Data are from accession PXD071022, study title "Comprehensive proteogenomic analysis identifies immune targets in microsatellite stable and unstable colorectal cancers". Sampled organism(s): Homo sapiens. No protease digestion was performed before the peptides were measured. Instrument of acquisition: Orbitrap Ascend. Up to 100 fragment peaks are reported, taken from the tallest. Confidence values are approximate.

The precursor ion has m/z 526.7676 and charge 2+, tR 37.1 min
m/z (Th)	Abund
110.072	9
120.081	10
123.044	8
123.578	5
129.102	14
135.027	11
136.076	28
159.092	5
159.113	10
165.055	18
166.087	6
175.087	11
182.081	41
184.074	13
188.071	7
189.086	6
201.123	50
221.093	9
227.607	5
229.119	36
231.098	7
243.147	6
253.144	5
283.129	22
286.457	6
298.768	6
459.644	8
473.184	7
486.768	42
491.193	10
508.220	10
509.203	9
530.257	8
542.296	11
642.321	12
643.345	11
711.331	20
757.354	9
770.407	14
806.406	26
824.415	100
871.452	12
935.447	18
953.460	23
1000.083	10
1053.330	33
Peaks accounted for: y1 +Y at 182.081 | y2 +T at 283.129 | y6 at 711.331 | y7 +L at 824.415 | y8 +E at 953.460 | b2 +VE at 229.119 | b7 at 770.407 | b8 +T at 871.452 | y7-18 at 806.406 | y8-18 at 935.447 | a2 at 201.123 | int ET at 231.098 | int KN at 243.147 | Y immonium at 136.076
Best hit: VELKNGETY (99%)
Calculated mass: 1051.5186 Da | Precursor error: +2.0 ppm | Explained intensity: 54% | Bond coverage: 5 of 8 | Organism: Homo sapiens